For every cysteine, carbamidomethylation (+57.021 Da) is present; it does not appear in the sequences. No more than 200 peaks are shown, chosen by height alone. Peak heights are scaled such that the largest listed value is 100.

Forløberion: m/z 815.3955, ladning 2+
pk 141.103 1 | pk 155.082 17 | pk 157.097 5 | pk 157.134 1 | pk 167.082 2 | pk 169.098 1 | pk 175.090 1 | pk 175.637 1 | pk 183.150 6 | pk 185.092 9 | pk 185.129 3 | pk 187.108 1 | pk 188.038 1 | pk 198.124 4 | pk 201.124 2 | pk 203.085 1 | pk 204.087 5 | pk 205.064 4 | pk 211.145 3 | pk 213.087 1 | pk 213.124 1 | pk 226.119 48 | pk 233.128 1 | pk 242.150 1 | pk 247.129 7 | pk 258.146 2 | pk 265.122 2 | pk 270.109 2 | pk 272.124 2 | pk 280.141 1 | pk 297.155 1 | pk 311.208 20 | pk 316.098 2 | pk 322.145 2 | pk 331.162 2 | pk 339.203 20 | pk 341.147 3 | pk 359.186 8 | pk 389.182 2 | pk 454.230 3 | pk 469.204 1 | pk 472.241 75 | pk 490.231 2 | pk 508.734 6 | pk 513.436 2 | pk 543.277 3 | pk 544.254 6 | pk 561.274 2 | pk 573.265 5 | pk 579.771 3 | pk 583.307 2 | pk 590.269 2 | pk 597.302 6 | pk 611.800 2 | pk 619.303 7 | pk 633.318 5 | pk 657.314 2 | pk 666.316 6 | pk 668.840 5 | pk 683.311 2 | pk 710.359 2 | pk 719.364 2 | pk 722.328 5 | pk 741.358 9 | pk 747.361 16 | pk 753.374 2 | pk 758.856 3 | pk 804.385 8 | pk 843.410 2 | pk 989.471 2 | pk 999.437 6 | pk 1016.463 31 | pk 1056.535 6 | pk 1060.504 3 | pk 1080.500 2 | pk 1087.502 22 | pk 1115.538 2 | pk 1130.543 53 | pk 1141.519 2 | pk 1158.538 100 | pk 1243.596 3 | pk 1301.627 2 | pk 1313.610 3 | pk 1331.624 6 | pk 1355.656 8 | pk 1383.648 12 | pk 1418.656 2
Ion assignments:
1158.538,b(11)
472.241,y(5)
1130.543,a(11)
226.119,internal APG
1016.463,b(9)
1087.502,b(10)
339.203,internal PGAL
155.082,internal GP
747.361,b(6)
1383.648,b(14)
185.092,internal PD-CO
804.385,b(7)
359.186,b(3)
1355.656,a(14)
247.129,y(2)
619.303,b(5)
999.437,b(9)-NH3
544.254,b(10)(2+)
508.734,b(9)(2+)
341.147,internal GPDA
579.771,b(11)(2+)
454.230,y(5)-H2O
185.129,internal AL
543.277,y(6)
719.364,a(6)
270.109,internal GPD
389.182,internal PYQ
1141.519,b(11)-NH3
242.150,internal GAL
157.134,internal AL-CO
297.155,internal AAPG
203.085,internal MA
213.087,internal PD
175.090,internal MA-CO
169.098,internal AP
141.103,internal AP-CO
Sequence: RMAPYQGPDAAPGALD
Conf.: probable, 90%
Elemental formula: C70H108N20O23S
Theoretical neutral mass: 1628.7617 Da
Intensity explained: 74%
Bond coverage: 8 of 15
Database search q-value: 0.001
Protein match: Alpha-actinin-4 (Actn4, P57780)
Protein positions: 883-898
Protein's organism: Mus musculus
Neutral mass: 1628.776 Da

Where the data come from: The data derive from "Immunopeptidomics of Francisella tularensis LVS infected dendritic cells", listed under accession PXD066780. Keep in mind that nobody digested this sample with a protease before measuring it. Run on Q Exactive.